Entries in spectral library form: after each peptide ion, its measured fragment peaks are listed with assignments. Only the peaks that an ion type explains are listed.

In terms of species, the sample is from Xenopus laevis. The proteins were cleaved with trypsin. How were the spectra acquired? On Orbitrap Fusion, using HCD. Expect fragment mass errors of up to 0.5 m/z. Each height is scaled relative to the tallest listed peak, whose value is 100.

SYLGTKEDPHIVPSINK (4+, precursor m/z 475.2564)
129.05 61 y1-H2O
136.08 43 imm Y
147.08 32 y1
223.10 100 a2
251.12 22 b2
261.16 25 y2
454.35 15 y8++
502.89 29 y9++
512.35 12 y14+++
558.31 34 y5
657.29 12 y6
770.46 12 y7
Estimated probability: 99%

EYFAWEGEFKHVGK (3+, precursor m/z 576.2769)
120.19 58 imm F
129.07 80 y1-H2O
136.00 83 imm Y
158.97 88 imm W
204.12 42 y2
265.06 87 a2
303.24 31 y3
440.21 48 y4 or b3
451.41 32 y8++
608.96 100 y10++
644.44 83 y11++ or b10++
901.44 50 y8
1030.46 30 y9
Estimated probability: 99%

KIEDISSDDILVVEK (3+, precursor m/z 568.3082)
129.06 100 y1-H2O
147.10 36 y1
276.13 28 y2
371.07 21 b3
375.20 45 y3
474.31 56 y4
486.22 21 b4
587.37 82 y5
588.40 26 y5 M+1
599.32 29 b5
815.41 20 y7
1003.40 49 b9
1004.35 32 b9 M+1
Estimated probability: 99%

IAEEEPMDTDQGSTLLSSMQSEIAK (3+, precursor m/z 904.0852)
129.12 26 y1-H2O
185.14 27 b2
201.11 16 y2-NH3
218.20 22 y2
313.15 23 y3-H2O
331.16 17 y3
547.24 34 y5
572.11 40 b5
658.95 24 b12++
675.37 21 y6
800.34 19 b7
806.33 21 y7
893.34 44 y8
894.41 20 y8 M+1
915.25 25 b8
916.26 15 b8 M+1
980.37 100 y9
981.38 65 y9 M+1
1093.43 62 y10
1094.46 40 y10 M+1
1206.61 23 y11
1207.60 16 y11 M+1
Estimated probability: 99%

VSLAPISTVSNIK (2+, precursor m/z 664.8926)
129.08 40 y1-H2O
147.10 13 y1
187.14 19 b2
272.17 15 a3
282.10 70 b3-H2O
300.19 20 b3
371.17 12 b4
461.33 18 y4
479.95 41 y9++
661.35 9 y6
748.37 36 y7
749.36 15 y7 M+1
861.44 14 y8
958.50 100 y9
959.46 70 y9 M+1
1029.64 11 y10
1142.71 10 y11
1143.70 9 y11 M+1
Estimated probability: 99%